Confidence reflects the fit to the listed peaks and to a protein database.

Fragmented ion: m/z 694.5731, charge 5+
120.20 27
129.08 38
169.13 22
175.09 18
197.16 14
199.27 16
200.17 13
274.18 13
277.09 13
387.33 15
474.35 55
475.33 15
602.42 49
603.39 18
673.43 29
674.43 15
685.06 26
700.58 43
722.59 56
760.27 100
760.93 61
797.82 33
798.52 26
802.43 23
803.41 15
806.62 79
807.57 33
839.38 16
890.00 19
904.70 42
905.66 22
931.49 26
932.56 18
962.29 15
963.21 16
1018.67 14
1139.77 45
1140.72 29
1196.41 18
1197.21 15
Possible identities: {"LLKELEQNANHPHRIEIQNIFEEAQSLVR": 0.90}
Chemical formula: C152H246N46O47
Monoisotopic mass: 3467.8273 Da
Explained intensity: 51%
Cleavages seen: 12 of 28
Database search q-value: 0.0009
Protein: BAG family molecular chaperone regulator 5 (BAG5, Q9UL15)
Position in protein: 78-106
Protein's organism: Homo sapiens
Precursor neutral mass: 3467.829 Da
Marked peaks: immonium F = 120.20 | y1 = 175.09 | a2 = 199.27 | y2 = 274.18 | y3 = 387.33 | y4 = 474.35 | y4+i = 475.33 | y5 = 602.42 | y5+i = 603.39 | y6 = 673.43 | y6+i = 674.43 | b19³⁺ = 760.27 | b20³⁺ = 797.82 | y7 = 802.43 | y7+i = 803.41 | b22³⁺ = 890.00 | y8 = 931.49 | y8+i = 932.56 | b16²⁺ = 962.29 | b17²⁺ = 1018.67 | b19²⁺ = 1139.77 | b20²⁺ = 1196.41

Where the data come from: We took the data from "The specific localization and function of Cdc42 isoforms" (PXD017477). Sample source (organism): Homo sapiens. The study asks whether the two splice isoforms of CDC42, the ubiquitous (CDC42u) and the brain isoform (CDC42b), bind different partners. GFP-tagged constitutively active forms of each isoform, and a GFP-only control, were expressed in HEK cells and pulled down with GFP-Trap beads. Co-precipitated proteins were identified by LC-MS/MS with 4 replicates per condition. Experimental condition: strain: HEK; material: cell lysate; extract: GFP-Trap immunoprecipitation, on-bead trypsin/LysC digest; time: 2 days after transfection. For digestion, trypsin was used. Measured on Orbitrap Fusion (HCD). Expect fragment mass errors of up to 0.5 m/z.